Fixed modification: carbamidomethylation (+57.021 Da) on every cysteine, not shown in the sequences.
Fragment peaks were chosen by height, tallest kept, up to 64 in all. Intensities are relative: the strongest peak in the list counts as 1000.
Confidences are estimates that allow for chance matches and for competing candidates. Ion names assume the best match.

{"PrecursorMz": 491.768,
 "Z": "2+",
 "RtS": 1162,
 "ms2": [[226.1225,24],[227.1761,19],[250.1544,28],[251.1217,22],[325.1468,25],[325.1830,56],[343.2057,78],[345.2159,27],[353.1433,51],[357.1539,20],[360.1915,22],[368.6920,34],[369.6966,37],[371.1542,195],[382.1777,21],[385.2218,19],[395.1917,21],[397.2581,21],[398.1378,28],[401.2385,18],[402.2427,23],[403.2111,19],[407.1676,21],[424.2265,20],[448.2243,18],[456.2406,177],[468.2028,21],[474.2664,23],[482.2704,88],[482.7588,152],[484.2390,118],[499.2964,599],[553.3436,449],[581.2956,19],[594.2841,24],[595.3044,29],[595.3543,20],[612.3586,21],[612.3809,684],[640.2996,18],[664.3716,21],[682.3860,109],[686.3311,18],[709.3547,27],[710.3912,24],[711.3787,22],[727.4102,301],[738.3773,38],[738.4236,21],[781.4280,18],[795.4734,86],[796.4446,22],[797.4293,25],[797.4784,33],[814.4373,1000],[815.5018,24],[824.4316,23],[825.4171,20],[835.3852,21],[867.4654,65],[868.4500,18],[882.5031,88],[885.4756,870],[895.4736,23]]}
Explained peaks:
  402.24 y3 +QVR
  499.30 y4 +P
  250.15 y4++
  612.38 y5 +L
  727.41 y6 +D
  814.44 y7 +S
  885.48 y8 +A
  371.15 b4
  484.24 b5 +L
  581.30 b6 +P
  709.35 b7 +Q
  385.22 y3-NH3
  482.27 y4-NH3
  595.35 y5-NH3
  710.39 y6-NH3
  867.47 y8-H2O
  868.45 y8-NH3
  353.14 b4-H2O
  456.24 a5
  482.76 prec-H2O++
First choice: PASDLPQVR, probability 0.99
Formula: C42H71N13O14
Share of listed intensity explained: 72%
Backbone bonds with an ion: 7 of 8
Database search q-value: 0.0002
Neutral mass: 981.521 Da
Cleavage: one end was not made by the enzyme

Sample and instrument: Sample species: Homo sapiens. Sample details: strain: NCI-H295R; treatment: control IgG pull-down; extract: immunoprecipitation. Protein digestion was performed with trypsin. The mass spectrometer used for acquisition was Bruker Daltonics timsTOF series.